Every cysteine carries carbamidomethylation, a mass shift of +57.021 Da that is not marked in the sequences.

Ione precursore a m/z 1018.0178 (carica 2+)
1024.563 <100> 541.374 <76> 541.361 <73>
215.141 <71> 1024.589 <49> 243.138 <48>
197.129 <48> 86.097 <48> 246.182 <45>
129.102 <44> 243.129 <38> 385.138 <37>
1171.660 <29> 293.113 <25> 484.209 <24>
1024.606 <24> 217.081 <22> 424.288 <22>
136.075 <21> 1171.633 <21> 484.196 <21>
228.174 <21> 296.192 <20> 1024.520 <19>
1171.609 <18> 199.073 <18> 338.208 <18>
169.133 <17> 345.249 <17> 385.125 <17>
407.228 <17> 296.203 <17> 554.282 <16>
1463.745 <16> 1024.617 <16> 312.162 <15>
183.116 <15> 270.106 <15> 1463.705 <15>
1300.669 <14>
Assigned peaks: 246.18 y2; 345.25 y3; 541.37 y5; 1024.56 y10; 1171.63 y11; 1300.67 y12; 1463.75 y13; 243.14 b2; 338.21 b3-H2O; 554.28 b5-H2O; 215.14 a2; 169.13 int. VP-CO; 197.13 int. VP; 199.07 int. SE-H2O; 217.08 int. SE; 270.11 int. PGD; 293.11 int. EY; 385.14 int. PGDD; 86.10 L/I immonium; 136.08 Y immonium
Candidate sequences:
* ELLSEYEFPGDDVPVVKV [highly likely, 90%]
Elemental formula: C94H143N19O31
Cleavages seen: 8 of 17
Protein match: Elongation factor Tu (tuf, A0ABN8UYK9)
Position in protein: 158-175
Organism: Streptomyces globisporus
Precursor neutral mass: 2034.021 Da
Cleavage: one end was not made by the enzyme
Residues the ladder does not order: E1-L2, L3-E5, P9-V13, P14-V15, K17-V18

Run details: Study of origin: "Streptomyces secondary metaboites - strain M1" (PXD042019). Sample origin: Streptomyces globisporus. The sample: strain: M1 (rhizosphere isolate); material: mycelium (intracellular proteins); time: 3 days; extract: tryptic/Lys-C peptides of TCA-precipitated protein. The digest was prepared with trypsin. The instrument used was TripleTOF 5600.